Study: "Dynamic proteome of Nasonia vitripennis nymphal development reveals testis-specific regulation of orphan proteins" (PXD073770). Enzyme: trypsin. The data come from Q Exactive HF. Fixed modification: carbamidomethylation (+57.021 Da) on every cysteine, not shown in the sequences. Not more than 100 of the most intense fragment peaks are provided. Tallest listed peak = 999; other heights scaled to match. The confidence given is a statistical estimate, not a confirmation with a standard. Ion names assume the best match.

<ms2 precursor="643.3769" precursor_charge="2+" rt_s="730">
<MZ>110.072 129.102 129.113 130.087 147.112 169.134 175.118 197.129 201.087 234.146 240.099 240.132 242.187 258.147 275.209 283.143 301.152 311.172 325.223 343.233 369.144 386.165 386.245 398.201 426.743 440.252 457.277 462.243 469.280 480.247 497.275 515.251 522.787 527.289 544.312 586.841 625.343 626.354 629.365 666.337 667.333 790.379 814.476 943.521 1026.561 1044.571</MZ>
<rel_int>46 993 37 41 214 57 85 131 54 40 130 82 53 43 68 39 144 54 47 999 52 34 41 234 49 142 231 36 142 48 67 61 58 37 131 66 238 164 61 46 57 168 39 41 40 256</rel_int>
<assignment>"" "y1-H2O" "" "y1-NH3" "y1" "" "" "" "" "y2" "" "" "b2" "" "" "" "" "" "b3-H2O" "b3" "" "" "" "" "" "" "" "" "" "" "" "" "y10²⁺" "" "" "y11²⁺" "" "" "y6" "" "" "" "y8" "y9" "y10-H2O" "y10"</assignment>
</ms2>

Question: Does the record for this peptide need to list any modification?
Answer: No, nothing to report.

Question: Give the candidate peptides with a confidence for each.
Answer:
- IKTEGKPNIASK [very strong]

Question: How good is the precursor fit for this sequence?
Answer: Error -0.7 ppm vs. calculated m/z 643.3774.

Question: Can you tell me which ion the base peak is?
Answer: The signal at m/z 343.233 corresponds to b3, namely the first 3 residues (IKT), charge 1+.